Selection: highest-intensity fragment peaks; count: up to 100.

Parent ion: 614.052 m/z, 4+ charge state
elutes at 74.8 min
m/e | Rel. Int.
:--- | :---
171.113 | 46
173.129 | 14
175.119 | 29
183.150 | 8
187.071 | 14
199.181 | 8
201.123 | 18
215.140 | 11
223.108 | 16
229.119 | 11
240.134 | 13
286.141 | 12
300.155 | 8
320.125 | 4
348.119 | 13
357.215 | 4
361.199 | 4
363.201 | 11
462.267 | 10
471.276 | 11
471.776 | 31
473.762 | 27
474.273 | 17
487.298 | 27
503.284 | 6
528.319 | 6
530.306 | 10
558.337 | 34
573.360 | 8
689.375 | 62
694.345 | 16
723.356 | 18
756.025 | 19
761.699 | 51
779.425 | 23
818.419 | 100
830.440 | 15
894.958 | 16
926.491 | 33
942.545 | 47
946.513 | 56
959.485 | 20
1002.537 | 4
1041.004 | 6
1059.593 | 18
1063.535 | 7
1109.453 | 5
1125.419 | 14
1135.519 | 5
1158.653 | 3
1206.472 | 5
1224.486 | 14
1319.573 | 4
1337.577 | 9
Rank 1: GLDSYEEKEDEVIKEMAAQIR - 99%
Share of listed intensity explained: 59% | Neutral mass: 2452.179 Da | Order not shown by the fragments: G1-L2, K8-V12, A18-I20
Interpreted peaks: b2 = 171.113, y1 = 175.119, internal LD-CO = 201.123, internal LD = 229.119, b3 = 286.141, y8(2+) = 473.762, y4 = 487.298, y9(2+) = 530.306, y5 = 558.337, y6 = 689.375, y17(3+) = 694.345, y18(3+) = 723.356, y19(3+) = 761.699, y7 = 818.419, y14(2+) = 830.440, y15(2+) = 894.958, y8 = 946.513, y16(2+) = 959.485, y17(2+) = 1041.004, y9 = 1059.593

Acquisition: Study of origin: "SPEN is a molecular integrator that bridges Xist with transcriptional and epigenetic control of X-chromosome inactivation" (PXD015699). Sampled organism(s): Mus musculus. Experimental condition: material: nuclear extract; extract: GFP-trap immunoprecipitate. The proteins underwent trypsin digestion. The measurements used Q Exactive HF-X as the mass spectrometer and HCD for fragmentation.